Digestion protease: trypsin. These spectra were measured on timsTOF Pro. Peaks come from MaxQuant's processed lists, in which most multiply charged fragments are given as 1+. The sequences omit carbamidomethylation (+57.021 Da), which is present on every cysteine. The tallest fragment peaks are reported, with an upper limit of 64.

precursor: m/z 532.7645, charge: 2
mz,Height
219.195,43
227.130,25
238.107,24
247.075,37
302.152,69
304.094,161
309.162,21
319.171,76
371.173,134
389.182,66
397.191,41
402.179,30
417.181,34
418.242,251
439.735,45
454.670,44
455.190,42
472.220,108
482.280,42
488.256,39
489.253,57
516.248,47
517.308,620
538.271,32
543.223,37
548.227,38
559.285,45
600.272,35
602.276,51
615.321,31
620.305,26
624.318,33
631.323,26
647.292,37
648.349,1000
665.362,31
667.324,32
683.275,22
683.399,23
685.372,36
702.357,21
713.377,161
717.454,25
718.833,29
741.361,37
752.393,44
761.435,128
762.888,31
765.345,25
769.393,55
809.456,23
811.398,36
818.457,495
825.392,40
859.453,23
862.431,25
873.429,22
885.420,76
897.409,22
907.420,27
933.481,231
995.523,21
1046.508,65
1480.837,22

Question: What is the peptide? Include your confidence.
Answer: MDGLMVVSGR (secure)

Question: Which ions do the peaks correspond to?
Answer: b2 = 247.08, y3-17 = 302.15, b3 = 304.09, y3 = 319.17, b4 = 417.18, y4 = 418.24, y5 = 517.31, b5 = 548.23, y6-17 = 631.32, b6 = 647.29, y6 = 648.35, y7 = 761.44, y8 = 818.46, y9 = 933.48

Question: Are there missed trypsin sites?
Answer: No.